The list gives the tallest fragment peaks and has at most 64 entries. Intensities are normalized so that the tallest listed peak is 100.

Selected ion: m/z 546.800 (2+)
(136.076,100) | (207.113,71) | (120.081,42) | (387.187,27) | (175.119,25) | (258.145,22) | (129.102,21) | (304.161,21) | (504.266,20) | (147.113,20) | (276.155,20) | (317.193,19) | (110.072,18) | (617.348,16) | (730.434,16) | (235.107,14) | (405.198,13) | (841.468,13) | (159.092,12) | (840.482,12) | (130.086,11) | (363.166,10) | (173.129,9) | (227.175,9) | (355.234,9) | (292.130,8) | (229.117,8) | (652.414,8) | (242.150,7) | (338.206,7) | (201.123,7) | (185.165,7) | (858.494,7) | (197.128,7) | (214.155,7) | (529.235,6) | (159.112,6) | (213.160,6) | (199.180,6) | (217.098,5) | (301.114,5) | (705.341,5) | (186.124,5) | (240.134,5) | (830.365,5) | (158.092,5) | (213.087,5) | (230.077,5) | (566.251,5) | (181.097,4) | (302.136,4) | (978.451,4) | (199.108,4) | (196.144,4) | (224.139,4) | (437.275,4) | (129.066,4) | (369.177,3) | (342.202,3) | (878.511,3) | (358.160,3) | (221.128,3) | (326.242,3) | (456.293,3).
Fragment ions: 136.076 (Y immonium); 207.113 (a2); 387.187 (y3-H2O); 258.145 (y2-H2O); 129.102 (y1-H2O); 504.266 (y4); 147.113 (y1); 276.155 (y2); 617.348 (y5); 730.434 (y6); 235.107 (b2); 405.198 (y3); 841.468 (y7-NH3); 840.482 (y7-H2O); 130.086 (y1-NH3); 363.166 (b3); 227.175 (int LL); 355.234 (int QLL); 292.130 (int YQ); 229.117 (int VE); 242.150 (int QL); 201.123 (int VE-CO); 185.165 (int LV-CO); 858.494 (y7); 214.155 (int QL-CO); 213.160 (int LV); 199.180 (int LL-CO); 217.098 (b2-H2O); 342.202 (int LVE); 358.160 (int VEE); 326.242 (int LLV)
Rank 1: AYQLLVEEK
Posterior probability: 99%
Theoretical neutral mass: 1091.5863 Da
Intensity explained: 65%
Bond coverage: 7 of 8
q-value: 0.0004
Residues whose order the peaks leave open: A1-Y2

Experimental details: Organisms in this study: Spodoptera frugiperda and Trichoplusia ni. Proteolysis was carried out with trypsin. The peak lists were processed by MaxQuant, which moves fragments of known charge to their 1+ m/z.